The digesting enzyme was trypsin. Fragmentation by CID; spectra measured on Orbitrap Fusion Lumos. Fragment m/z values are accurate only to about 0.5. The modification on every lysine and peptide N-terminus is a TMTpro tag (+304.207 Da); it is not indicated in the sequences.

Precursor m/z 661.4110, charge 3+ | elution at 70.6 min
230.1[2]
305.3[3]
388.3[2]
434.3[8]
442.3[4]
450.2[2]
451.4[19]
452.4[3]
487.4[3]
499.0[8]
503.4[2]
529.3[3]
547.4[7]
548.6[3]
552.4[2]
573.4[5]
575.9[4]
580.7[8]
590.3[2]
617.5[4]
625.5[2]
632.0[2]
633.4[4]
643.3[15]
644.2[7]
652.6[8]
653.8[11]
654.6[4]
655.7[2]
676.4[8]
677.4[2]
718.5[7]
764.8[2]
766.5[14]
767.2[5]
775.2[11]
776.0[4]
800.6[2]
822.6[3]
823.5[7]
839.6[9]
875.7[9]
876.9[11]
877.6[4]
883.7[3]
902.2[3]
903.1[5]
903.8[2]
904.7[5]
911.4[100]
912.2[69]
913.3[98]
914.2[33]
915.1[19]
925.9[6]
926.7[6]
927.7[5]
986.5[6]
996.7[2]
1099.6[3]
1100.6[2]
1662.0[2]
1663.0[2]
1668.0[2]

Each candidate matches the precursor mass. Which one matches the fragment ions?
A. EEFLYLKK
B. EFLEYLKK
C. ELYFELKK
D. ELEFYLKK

D

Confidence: 99%
Interpreted peaks: 451.4 y1; 653.8 y5++; 775.2 y7++; 499.0 y3++; 580.7 y4++; 676.4 b3; 434.3 b1; 718.5 y6++; 547.4 b2; 823.5 b4; 986.5 b5; 442.3 y2++; 529.3 b2-H2O; 1099.6 b6; 452.4 y1 13C; 883.7 y2; 548.6 b2 13C; 1100.6 b6 13C; 677.4 b3 13C; 996.7 y3